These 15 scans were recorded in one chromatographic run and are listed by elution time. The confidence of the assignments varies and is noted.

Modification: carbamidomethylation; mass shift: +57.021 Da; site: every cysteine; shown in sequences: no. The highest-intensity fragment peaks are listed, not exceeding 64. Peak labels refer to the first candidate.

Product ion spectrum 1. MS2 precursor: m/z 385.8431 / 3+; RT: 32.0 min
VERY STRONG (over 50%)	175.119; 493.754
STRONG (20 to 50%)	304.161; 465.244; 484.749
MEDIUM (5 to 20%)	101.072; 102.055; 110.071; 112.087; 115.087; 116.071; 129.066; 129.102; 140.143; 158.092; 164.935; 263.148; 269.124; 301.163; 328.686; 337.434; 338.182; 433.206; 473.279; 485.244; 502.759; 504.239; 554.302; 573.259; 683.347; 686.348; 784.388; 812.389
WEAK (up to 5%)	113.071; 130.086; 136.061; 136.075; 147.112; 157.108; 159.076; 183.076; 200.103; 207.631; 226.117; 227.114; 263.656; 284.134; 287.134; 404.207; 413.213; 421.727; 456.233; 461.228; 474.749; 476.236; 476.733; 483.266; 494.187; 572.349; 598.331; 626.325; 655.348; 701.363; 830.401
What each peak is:
- 175.119: y1 +R
- 304.161: y2 +E
- 433.206: y3 +E
- 504.239: y4 +A
- 129.066: b2 +AG
- 157.108: y1-H2O
- 158.092: y1-NH3
- 287.134: y2-NH3
- 573.259: y5-H3PO4
- 686.348: y6-H3PO4
- 421.727: y7-H3PO4^2
- 465.244: y8-H3PO4^2
- 493.754: y9-H3PO4^2
- 554.302: b6-H3PO4
- 101.072: a2
- 301.163: GSR internal
- 102.055: E immonium
- 112.087: R-NH3 immonium
Likeliest peptide: AGSRLS[Phospho]AEER
Probability correct: 95%
Alternatives: none in contention
Modifications: phosphorylation on S6
Protein match: Syntaxin-12 (STX12, Q86Y82)

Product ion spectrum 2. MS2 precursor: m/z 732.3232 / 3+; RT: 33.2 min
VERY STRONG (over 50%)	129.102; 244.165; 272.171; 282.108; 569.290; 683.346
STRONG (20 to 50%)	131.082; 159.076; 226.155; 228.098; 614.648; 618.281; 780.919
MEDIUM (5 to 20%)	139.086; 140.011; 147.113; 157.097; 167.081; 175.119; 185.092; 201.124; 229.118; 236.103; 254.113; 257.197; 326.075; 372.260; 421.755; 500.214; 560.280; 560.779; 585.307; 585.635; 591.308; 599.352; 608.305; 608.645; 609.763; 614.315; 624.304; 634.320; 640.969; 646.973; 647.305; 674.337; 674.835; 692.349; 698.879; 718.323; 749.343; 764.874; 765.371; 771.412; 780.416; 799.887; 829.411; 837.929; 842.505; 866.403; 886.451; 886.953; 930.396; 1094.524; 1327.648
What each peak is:
- 147.113: y1 +K
- 244.165: y2 +P
- 372.260: y3 +K
- 842.505: y8
- 421.755: y8^2
- 829.411: y14^2
- 159.076: b2 +SA
- 326.075: b3 +S[Phospho]
- 129.102: y1-H2O
- 226.155: y2-H2O
- 698.879: y13-H3PO4^2
- 780.416: y14-H3PO4^2
- 837.929: y15-H3PO4^2
- 886.451: y16-H3PO4^2
- 228.098: b3-H3PO4
- 131.082: a2
- 599.352: PSSAKK internal
- 780.919: y14-H3PO4^2 13C
- 886.953: y16-H3PO4^2 13C
Likeliest peptide: SAS[Phospho]PDYNRTNS[Phospho]PSSAKKPK
Probability correct: 80%
Alternatives: SAS[Phospho]PDYNRT[Phospho]NSPSSAKKPK (15%)
The peaks do not settle the modification site.
Protein match: E3 ubiquitin-protein ligase TRIP12 (TRIP12, Q14669)

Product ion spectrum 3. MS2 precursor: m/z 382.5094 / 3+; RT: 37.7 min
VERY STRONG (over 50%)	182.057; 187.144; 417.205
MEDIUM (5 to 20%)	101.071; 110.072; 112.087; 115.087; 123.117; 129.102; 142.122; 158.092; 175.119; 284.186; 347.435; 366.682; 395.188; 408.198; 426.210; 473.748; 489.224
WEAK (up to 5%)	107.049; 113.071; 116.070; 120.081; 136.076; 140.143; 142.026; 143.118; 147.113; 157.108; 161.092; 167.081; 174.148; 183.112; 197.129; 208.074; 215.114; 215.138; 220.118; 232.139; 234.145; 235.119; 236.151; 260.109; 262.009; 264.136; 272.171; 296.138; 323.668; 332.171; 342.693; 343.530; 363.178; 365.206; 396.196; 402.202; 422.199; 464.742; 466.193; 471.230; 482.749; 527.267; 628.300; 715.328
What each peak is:
- 175.119: y1 +R
- 232.139: y2 +G
- 363.178: y3 +M
- 332.171: y6^2 +RGS
- 466.193: y8^2 +TS[Phospho]
- 215.138: b2 +TL
- 157.108: y1-H2O
- 158.092: y1-NH3
- 215.114: y2-NH3
- 489.224: y5-H2O
- 366.682: y7-H3PO4^2
- 417.205: y8-H3PO4^2
- 473.748: y9-H3PO4^2
- 197.129: b2-H2O
- 187.144: a2
- 112.087: R-NH3 immonium
Likeliest peptide: TLTS[Phospho]RGSMGR
Probability correct: 60%
Alternatives: TLTSRGS[Phospho]MGR (35%)
The peaks do not settle the modification site.
Protein match: Eukaryotic translation initiation factor 4 gamma 3 (EIF4G3, O43432)

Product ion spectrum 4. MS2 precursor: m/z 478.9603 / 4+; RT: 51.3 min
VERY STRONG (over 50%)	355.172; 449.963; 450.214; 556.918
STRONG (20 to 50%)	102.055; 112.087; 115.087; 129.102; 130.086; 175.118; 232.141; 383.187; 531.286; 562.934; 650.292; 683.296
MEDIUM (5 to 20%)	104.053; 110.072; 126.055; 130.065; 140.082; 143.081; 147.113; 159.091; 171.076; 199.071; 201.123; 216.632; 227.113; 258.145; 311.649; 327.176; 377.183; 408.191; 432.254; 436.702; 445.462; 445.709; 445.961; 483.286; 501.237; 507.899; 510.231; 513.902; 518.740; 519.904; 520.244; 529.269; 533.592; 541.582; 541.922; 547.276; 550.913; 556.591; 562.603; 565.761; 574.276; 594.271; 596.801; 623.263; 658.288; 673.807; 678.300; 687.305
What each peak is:
- 147.113: y1 +K
- 432.254: y3 +RE
- 216.632: y3^2
- 547.276: y4 +D
- 574.276: y8^2
- 383.187: y8^3
- 129.102: y1-H2O
- 130.086: y1-NH3
- 258.145: y2-H2O
- 529.269: y4-H2O
- 501.237: y7-NH3^2
- 565.761: y8-NH3^2
- 673.807: y10-NH3^2
- 199.071: b2-H3PO4
- 355.172: b3-H3PO4
- 102.055: a1
- 112.087: R-NH3 immonium
- 159.091: W immonium
Likeliest peptide: ES[Phospho]RPSEEREWDREK
Probability correct: 80%
Alternatives: ESRPS[Phospho]EEREWDREK (5%)
The peaks do not settle the modification site.
Protein match: Eukaryotic translation initiation factor 3 subunit A (EIF3A, Q14152)

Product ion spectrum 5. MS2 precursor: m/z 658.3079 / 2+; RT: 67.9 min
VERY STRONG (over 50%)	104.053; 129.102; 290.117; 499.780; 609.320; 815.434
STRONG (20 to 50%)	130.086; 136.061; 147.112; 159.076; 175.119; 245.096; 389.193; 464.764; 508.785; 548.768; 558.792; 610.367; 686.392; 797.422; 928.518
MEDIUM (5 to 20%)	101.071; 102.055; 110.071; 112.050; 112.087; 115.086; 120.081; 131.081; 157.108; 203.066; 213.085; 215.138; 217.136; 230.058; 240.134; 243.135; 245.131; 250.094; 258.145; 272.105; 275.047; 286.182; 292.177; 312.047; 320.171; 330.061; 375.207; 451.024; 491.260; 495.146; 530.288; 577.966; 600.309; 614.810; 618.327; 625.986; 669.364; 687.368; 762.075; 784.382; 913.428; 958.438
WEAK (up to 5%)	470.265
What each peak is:
- 147.112: y1 +K
- 159.076: b2 +TG
- 290.117: b3 +M
- 129.102: y1-H2O
- 130.086: y1-NH3
- 686.392: y6-H3PO4
- 815.434: y7-H3PO4
- 928.518: y8-H3PO4
- 464.764: y8-H3PO4^2
- 530.288: y9-H3PO4^2
- 558.792: y10-H3PO4^2
- 272.105: b3-H2O
- 958.438: b9-H3PO4
- 131.081: a2
- 609.320: prec-H3PO4^2
- 215.138: IE-CO internal
- 217.136: MI-CO internal
- 243.135: IE internal
- 245.131: MI internal
- 102.055: E immonium
- 104.053: M immonium
- 112.087: R-NH3 immonium
Likeliest peptide: TGMIES[Phospho]NRSIK
Probability correct: 65%
Alternatives: TGMIESNRS[Phospho]IK (35%)
The peaks do not settle the modification site.

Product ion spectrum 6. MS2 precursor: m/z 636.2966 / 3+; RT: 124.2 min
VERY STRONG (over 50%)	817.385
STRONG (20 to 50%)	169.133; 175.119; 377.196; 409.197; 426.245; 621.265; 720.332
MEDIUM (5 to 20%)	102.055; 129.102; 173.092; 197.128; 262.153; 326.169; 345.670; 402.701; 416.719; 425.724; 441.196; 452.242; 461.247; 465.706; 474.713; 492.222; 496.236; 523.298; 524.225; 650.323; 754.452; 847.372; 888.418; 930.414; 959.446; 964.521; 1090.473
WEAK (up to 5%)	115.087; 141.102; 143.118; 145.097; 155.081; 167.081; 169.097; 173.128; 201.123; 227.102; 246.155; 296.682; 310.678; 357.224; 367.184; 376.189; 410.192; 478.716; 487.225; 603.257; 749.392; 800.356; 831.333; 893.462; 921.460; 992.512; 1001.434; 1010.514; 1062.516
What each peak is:
- 175.119: y1 +R
- 246.155: y2 +A
- 377.196: y3 +M
- 492.222: y4 +D
- 720.332: y6 +VE
- 817.385: y7 +P
- 409.197: y7^2
- 888.418: y8 +A
- 959.446: y9 +A
- 201.123: b2 +VT
- 357.224: b3 +R
- 524.225: b4 +S[Phospho]
- 621.265: b5 +P
- 847.372: b7 +PE
- 474.713: b8^2 +T
- 800.356: y7-NH3
- 426.245: b4-H3PO4
- 523.298: b5-H3PO4
- 603.257: b5-H2O
- 262.153: b5-H3PO4^2
- 310.678: b6-H3PO4^2
- 749.392: b7-H3PO4
- 930.414: b8-H2O
- 425.724: b8-H3PO4^2
- 465.706: b8-H2O^2
- 1001.434: b9-H2O
- 461.247: b9-H3PO4^2
- 992.512: b10-H3PO4
- 173.128: a2
- 141.102: AP-CO internal
- 145.097: TA-CO internal
- 155.081: TA-H2O internal
- 169.097: AP internal
- 169.133: PV-CO internal
- 173.092: TA internal
- 197.128: PV internal
- 227.102: PE internal
- 326.169: PVE internal
- 441.196: PVED internal
- 496.236: PPETA internal
- 102.055: E immonium
Likeliest peptide: VTRS[Phospho]PPETAAPVEDMAR
Probability correct: 99%
Alternatives: none in contention
Modifications: phosphorylation on S4

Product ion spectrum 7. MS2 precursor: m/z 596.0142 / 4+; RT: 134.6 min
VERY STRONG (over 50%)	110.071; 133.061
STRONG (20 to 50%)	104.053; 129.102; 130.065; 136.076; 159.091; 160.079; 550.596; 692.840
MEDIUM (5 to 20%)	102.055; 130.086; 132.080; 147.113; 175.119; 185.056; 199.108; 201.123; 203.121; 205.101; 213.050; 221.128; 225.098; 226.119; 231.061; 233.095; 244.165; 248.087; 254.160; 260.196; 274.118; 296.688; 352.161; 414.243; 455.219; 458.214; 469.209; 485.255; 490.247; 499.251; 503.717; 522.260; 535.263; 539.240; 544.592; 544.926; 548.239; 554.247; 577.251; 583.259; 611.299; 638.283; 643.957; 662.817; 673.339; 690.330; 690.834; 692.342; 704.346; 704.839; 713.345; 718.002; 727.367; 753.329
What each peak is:
- 133.061: y1 +N
- 248.087: y2 +D
- 254.160: b2 +RP
- 175.119: b4^3 +RL
- 469.209: b7^2 +S[Phospho]SC
- 548.239: b9^2 +SA
- 554.247: b14^3
- 583.259: b15^3 +S
- 231.061: y2-NH3
- 296.688: b5-H3PO4^2
- 503.717: b8-H2O^2
- 499.251: b9-H3PO4^2
- 539.240: b9-H2O^2
- 638.283: b11-H2O^2
- 662.817: b12-H3PO4^2
- 713.345: b13-H3PO4^2
- 753.329: b13-H2O^2
- 199.108: PT internal
- 201.123: SL internal
- 225.098: HS internal
- 274.118: SW internal
- 102.055: E immonium
- 110.071: H immonium
- 159.091: W immonium
Likeliest peptide: RPRLS[Phospho]SCSAPTETHSLSWDN
Probability correct: 85%
Alternatives: RPRLSS[Phospho]CSAPTETHSLSWDN (10%)
The peaks do not settle the modification site.
Modifications: phosphorylation on S5
Protein match: C-C chemokine receptor type 10 (CCR10, P46092)

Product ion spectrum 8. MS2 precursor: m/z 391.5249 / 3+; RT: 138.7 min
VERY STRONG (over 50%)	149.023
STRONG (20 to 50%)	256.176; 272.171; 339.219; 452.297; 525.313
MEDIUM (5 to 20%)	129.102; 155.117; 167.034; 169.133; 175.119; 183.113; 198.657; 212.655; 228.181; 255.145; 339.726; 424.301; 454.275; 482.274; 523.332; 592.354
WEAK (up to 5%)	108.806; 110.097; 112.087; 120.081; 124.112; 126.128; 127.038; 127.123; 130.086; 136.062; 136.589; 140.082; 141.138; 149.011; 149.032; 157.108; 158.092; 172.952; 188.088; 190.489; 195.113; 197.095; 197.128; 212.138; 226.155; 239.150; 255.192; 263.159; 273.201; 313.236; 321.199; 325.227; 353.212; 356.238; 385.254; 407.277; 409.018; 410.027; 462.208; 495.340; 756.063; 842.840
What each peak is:
- 175.119: y1 +R
- 272.171: y2 +P
- 136.589: y2^2
- 385.254: y3 +L
- 256.176: b2 +RV
- 157.108: y1-H2O
- 158.092: y1-NH3
- 255.145: y2-NH3
- 454.275: y4-H3PO4
- 525.313: y5-H3PO4
- 263.159: y5-H3PO4^2
- 239.150: b2-NH3
- 120.081: b2-NH3^2
- 452.297: b4-H3PO4
- 523.332: b5-H3PO4
- 228.181: a2
- 112.087: R-NH3 immonium
Likeliest peptide: RVT[Phospho]IAS[Phospho]LPR
Probability correct: 99%
Alternatives: none in contention
Modifications: phosphorylation on T3 and phosphorylation on S6
Protein match: Inositol 1,4,5-triphosphate receptor associated 2 (IRAG2, Q12912)

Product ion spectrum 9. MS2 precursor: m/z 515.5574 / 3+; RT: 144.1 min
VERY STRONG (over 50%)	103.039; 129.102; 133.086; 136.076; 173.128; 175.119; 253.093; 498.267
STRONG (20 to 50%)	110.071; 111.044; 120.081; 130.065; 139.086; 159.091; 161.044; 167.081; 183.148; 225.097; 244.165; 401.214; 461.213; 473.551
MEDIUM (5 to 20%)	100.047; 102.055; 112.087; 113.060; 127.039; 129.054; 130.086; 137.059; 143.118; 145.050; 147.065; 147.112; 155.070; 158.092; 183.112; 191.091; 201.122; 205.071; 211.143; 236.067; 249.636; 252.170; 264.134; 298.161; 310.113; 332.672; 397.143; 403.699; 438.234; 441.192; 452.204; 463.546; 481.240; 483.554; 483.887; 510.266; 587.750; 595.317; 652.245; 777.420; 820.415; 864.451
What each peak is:
- 175.119: y1 +R
- 401.214: y3 +PE
- 498.267: y4 +P
- 249.636: y4^2
- 595.317: y5 +P
- 298.161: y5^2
- 253.093: b2 +DH
- 310.113: b3 +G
- 397.143: b4 +S
- 158.092: y1-NH3
- 481.240: y4-NH3
- 332.672: y6-H3PO4^2
- 777.420: y7-H3PO4
- 864.451: y8-H3PO4
- 652.245: b6-H2O
- 225.097: a2
- 102.055: E immonium
- 110.071: H immonium
- 112.087: R-NH3 immonium
- 159.091: W immonium
Likeliest peptide: DHGSWSLS[Phospho]PPPER
Probability correct: 95%
Alternatives: none in contention
Modifications: phosphorylation on S8
Protein match: Serine/threonine-protein kinase 11-interacting protein (STK11IP, Q8N1F8)

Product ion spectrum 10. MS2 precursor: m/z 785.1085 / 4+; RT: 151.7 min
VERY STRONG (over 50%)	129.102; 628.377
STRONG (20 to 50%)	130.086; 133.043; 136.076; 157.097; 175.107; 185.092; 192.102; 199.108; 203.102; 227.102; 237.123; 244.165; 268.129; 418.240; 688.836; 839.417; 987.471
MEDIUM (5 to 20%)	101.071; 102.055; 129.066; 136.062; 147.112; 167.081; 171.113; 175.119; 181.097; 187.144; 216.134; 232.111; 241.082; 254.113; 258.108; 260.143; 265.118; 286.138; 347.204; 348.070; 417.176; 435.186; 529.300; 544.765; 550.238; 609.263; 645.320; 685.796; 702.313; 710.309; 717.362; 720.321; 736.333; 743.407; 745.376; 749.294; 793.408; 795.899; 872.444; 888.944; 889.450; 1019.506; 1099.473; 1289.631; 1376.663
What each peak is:
- 175.119: y1 +R
- 347.204: y3 +AT
- 418.240: y4 +A
- 628.377: y6 +PL
- 743.407: y7 +D
- 872.444: y8 +E
- 987.471: y9 +D
- 1289.631: y12 +SSK
- 645.320: y12^2
- 1376.663: y13 +S
- 688.836: y13^2
- 745.376: y14^2 +I
- 795.899: y15^2 +T
- 839.417: y16^2 +S
- 888.944: y17^2 +V
- 203.102: b2 +TT
- 185.092: b2-H2O
- 717.362: b7-H3PO4
- 175.107: a2
- 101.071: Q immonium
- 102.055: E immonium
- 133.043: C(cam) immonium
- 889.450: y17^2 13C
Likeliest peptide: TTMKSS[Phospho]VQEECVSTISSSKDEDPLAATR
Probability correct: 50%
Alternatives: TTMKS[Phospho]SVQEECVSTISSSKDEDPLAATR (40%)
The peaks do not settle the modification site.
Protein match: tRNA methyltransferase 10 homolog C (TRMT10C, Q7L0Y3)

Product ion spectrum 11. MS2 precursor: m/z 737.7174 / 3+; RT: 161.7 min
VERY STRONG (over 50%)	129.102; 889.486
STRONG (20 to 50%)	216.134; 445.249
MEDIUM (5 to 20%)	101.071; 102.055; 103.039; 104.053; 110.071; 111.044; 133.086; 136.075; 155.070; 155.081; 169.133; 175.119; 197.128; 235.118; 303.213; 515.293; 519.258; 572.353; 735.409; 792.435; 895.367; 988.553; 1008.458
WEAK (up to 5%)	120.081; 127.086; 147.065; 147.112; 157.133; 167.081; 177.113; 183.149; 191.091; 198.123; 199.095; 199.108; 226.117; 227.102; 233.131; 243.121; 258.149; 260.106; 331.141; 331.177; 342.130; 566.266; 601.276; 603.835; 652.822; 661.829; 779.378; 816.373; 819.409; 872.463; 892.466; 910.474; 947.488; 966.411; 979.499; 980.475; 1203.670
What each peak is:
- 175.119: y1 +R
- 572.353: y5
- 735.409: y6 +Y
- 792.435: y7 +G
- 889.486: y8 +P
- 445.249: y8^2
- 988.553: y9 +V
- 1203.670: y11 +SK
- 331.177: b3 +KMA
- 895.367: b8
- 1008.458: b9 +L
- 661.829: b12^2 +SKV
- 872.463: y8-NH3
- 243.121: b2-NH3
- 601.276: b6-H3PO4
- 910.474: b9-H3PO4
- 652.822: b12-H2O^2
- 101.071: Q immonium
- 104.053: M immonium
- 136.075: Y immonium
Likeliest peptide: KMANSS[Phospho]PVLSKVPGYGLQVR
Probability correct: 70%
Alternatives: KMANS[Phospho]SPVLSKVPGYGLQVR (25%)
The peaks do not settle the modification site.
Protein match: Pre-mRNA-splicing factor CWC25 homolog (CWC25, Q9NXE8)

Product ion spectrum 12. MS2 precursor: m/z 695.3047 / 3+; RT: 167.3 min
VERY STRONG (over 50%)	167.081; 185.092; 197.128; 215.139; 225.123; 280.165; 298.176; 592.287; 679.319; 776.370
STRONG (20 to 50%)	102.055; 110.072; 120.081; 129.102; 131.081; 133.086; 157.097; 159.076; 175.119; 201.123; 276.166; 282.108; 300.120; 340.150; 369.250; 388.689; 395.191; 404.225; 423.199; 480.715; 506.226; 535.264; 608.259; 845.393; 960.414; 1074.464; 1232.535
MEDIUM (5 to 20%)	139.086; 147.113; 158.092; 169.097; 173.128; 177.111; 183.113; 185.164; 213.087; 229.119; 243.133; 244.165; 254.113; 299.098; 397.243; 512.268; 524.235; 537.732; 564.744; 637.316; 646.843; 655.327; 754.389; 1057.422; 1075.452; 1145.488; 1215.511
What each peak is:
- 175.119: y1 +R
- 276.166: y2 +T
- 404.225: y3 +Q
- 535.264: y4 +M
- 592.287: y5 +G
- 679.319: y6 +S
- 776.370: y7 +P
- 388.689: y7^2
- 243.133: b2 +EL
- 655.327: b6
- 754.389: b7 +V
- 158.092: y1-NH3
- 845.393: y8-H3PO4
- 423.199: y8-H3PO4^2
- 960.414: y9-H3PO4
- 480.715: y9-H3PO4^2
- 1074.464: y10-H3PO4
- 537.732: y10-H3PO4^2
- 1145.488: y11-H3PO4
- 1232.535: y12-H3PO4
- 225.123: b2-H2O
- 340.150: b3-H2O
- 524.235: b5-H2O
- 637.316: b6-H2O
- 102.055: a1
- 215.139: a2
- 131.081: SA-CO internal
- 157.097: PS-CO internal
- 159.076: SA internal
- 167.081: PS-H2O internal
- 173.128: SL-CO internal
- 183.113: SL-H2O internal
- 185.092: PS internal
- 201.123: SL internal
- 213.087: DP internal
- 229.119: LD internal
- 280.165: PSL-H2O internal
- 282.108: DPS-H2O internal
- 298.176: PSL internal
- 300.120: DPS internal
- 397.243: PSLV internal
Likeliest peptide: ELDPSLVSANDS[Phospho]PSGMQTR
Probability correct: 99%
Alternatives: none in contention
Modifications: phosphorylation on S12
Protein match: Telomere-associated protein RIF1 (RIF1, Q5UIP0)

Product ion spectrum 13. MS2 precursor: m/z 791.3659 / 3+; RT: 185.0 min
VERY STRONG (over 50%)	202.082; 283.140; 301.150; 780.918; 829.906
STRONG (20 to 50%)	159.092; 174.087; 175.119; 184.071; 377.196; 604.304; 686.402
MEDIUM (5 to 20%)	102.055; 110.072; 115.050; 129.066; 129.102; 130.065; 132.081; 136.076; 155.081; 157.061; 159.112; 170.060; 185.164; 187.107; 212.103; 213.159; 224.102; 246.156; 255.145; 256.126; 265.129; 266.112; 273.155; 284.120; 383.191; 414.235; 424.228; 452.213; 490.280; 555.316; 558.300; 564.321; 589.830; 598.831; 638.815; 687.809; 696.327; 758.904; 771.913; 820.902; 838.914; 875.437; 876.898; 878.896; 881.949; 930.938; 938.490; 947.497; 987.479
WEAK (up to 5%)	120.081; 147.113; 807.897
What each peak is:
- 175.119: y1 +R
- 246.156: y2 +A
- 377.196: y3 +M
- 490.280: y4 +I
- 686.402: y6 +PV
- 604.304: y10^2
- 687.809: y11^2 +S[Phospho]
- 878.896: y15^2
- 202.082: b2 +NS
- 301.150: b3 +V
- 414.235: b4 +L
- 555.316: y10-H3PO4^2
- 638.815: y11-H3PO4^2
- 829.906: y15-H3PO4^2
- 930.938: y17-H3PO4^2
- 987.479: y18-H3PO4^2
- 184.071: b2-H2O
- 283.140: b3-H2O
- 174.087: a2
- 273.155: a3
- 155.081: PG internal
- 159.112: SV-CO internal
- 185.164: VL-CO internal
- 187.107: SV internal
- 213.159: VL internal
- 383.191: DPGL internal
Likeliest peptide: NSVLSDPGLDS[Phospho]PRTS[Phospho]PVIMAR
Probability correct: 85%
Alternatives: NSVLSDPGLDS[Phospho]PRT[Phospho]SPVIMAR (10%)
The peaks do not settle the modification site.
Modifications: phosphorylation on S11 and phosphorylation on S15
Protein match: Rho guanine nucleotide exchange factor 11 (ARHGEF11, O15085)

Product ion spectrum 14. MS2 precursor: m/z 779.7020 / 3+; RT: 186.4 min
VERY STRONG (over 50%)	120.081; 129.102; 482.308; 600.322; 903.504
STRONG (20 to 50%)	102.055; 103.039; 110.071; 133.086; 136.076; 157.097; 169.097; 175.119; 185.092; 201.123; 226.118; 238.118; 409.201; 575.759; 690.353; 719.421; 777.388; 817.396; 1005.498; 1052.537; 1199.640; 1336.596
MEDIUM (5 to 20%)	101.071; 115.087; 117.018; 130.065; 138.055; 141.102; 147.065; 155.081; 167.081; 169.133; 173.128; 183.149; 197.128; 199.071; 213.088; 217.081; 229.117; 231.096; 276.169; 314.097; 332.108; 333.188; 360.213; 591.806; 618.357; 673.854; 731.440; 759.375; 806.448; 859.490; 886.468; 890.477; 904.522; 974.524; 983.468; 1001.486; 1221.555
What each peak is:
- 175.119: y1 +R
- 482.308: y4 +PPL
- 817.396: y7 +PAS[Phospho]
- 409.201: y7^2
- 1001.486: y9 +PS
- 690.353: b6
- 777.388: b7 +S
- 890.477: b8 +L
- 1005.498: b9 +D
- 1336.596: b12 +SED
- 276.169: y5-H3PO4^2
- 719.421: y7-H3PO4
- 360.213: y7-H3PO4^2
- 806.448: y8-H3PO4
- 903.504: y9-H3PO4
- 983.468: y9-H2O
- 759.375: b7-H2O
- 314.097: DSE-H2O internal
- 332.108: DSE internal
- 102.055: E immonium
- 120.081: F immonium
Likeliest peptide: TGRDLFSLDSEDPSPAS[Phospho]PPLR
Probability correct: 90%
Alternatives: none in contention
Modifications: phosphorylation on S17
Protein match: PAXIP1-associated glutamate-rich protein 1 (PAGR1, Q9BTK6)

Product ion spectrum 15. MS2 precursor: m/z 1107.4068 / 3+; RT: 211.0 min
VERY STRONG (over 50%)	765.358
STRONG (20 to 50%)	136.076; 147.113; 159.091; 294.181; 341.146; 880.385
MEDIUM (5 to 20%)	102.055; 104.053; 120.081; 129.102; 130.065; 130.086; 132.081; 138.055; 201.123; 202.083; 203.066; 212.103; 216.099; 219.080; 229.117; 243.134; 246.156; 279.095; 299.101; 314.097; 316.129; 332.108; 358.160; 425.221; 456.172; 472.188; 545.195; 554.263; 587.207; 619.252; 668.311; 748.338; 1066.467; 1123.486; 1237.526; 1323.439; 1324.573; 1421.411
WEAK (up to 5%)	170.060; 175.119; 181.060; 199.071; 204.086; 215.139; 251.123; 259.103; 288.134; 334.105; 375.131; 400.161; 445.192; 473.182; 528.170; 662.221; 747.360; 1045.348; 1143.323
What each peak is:
- 147.113: y1 +K
- 294.181: y2 +F
- 425.221: y3 +M
- 554.263: y4 +E
- 668.311: y5 +N
- 765.358: y6 +P
- 880.385: y7 +D
- 1066.467: y8 +W
- 1123.486: y9 +G
- 1237.526: y10 +N
- 316.129: b2 +WE
- 545.195: b5 +GGD
- 1143.323: b10
- 1421.411: b12 +YD
- 129.102: y1-H2O
- 130.086: y1-NH3
- 748.338: y6-NH3
- 1045.348: b10-H3PO4
- 1323.439: b12-H3PO4
- 288.134: a2
- 201.123: DL-CO internal
- 202.083: SN internal
- 203.066: DS internal
- 212.103: PN internal
- 215.139: LE-CO internal
- 219.080: MS internal
- 229.117: DL internal
- 243.134: LE internal
- 259.103: SNG internal
- 279.095: DY internal
- 314.097: ESD-H2O internal
- 332.108: ESD internal
- 334.105: SDM internal
- 341.146: PNE internal
- 358.160: DLE internal
- 375.131: NEM internal
- 445.192: DLES internal
- 456.172: DPNE internal
- 472.188: PNEM internal
- 619.252: PNEMF internal
- 102.055: E immonium
- 104.053: M immonium
- 120.081: F immonium
- 136.076: Y immonium
- 159.091: W immonium
Likeliest peptide: WEGGDSNS[Phospho]DDYDLESDMSNGWDPNEMFK
Probability correct: 65%
Alternatives: WEGGDS[Phospho]NSDDYDLESDMSNGWDPNEMFK (35%)
The peaks do not settle the modification site.
Protein match: Ataxin-2-like protein (ATXN2L, Q8WWM7)

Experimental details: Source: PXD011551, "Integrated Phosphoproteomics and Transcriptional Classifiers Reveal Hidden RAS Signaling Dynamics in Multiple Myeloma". Sample species: Homo sapiens. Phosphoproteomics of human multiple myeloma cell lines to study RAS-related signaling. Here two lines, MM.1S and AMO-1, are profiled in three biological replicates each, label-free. The protein sample was treated with trypsin for digestion. MS/MS on Q Exactive Plus, fragmentation by HCD.